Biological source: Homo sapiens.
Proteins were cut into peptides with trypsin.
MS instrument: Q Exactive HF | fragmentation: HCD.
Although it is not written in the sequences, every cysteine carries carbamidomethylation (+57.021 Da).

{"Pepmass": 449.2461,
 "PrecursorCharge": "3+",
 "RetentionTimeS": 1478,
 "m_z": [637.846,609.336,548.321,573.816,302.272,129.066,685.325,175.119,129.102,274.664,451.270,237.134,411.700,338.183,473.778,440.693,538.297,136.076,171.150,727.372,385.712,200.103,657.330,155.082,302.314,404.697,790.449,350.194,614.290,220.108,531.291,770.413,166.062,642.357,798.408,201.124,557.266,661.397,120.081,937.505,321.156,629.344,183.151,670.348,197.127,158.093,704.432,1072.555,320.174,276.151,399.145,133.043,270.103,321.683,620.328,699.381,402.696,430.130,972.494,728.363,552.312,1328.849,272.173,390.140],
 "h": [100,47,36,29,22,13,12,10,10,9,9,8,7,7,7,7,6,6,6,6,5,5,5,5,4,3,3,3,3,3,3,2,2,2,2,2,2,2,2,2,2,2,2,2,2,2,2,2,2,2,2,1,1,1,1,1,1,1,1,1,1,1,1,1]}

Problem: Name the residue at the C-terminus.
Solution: It is arginine (R).

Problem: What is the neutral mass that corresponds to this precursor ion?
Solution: 1344.716 Da = 3 × (m/z − 1.00728).

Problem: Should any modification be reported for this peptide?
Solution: No, nothing to report.

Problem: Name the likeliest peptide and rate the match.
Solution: AGAAERELPLYR (confidence 0.99)

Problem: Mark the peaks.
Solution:
mz,ion
129.066,b2
136.076,imm(Y)
158.093,y1-17
175.119,y1
200.103,b3
274.664,y4^2
320.174,y2-18
321.156,y2-17
338.183,y2
451.270,y3
473.778,y7^2
531.291,y4-17
538.297,y8^2
548.321,y4
573.816,y9^2
609.336,y10^2
637.846,y11^2
657.330,a7
661.397,y5
685.325,b7
770.413,a8
790.449,y6
798.408,b8

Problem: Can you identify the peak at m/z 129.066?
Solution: m/z 129.066 represents b2, namely the first 2 residues (AG), charge 1+.

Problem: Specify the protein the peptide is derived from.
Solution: Gamma-enolase (ENO2, P09104), residues 121 to 132.

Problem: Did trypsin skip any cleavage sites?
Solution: No cut occurred after R6, so the count is 1.

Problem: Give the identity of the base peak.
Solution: The ion y11^2 accounts for m/z 637.846: the last 11 residues (GAAERELPLYR), charge 2+.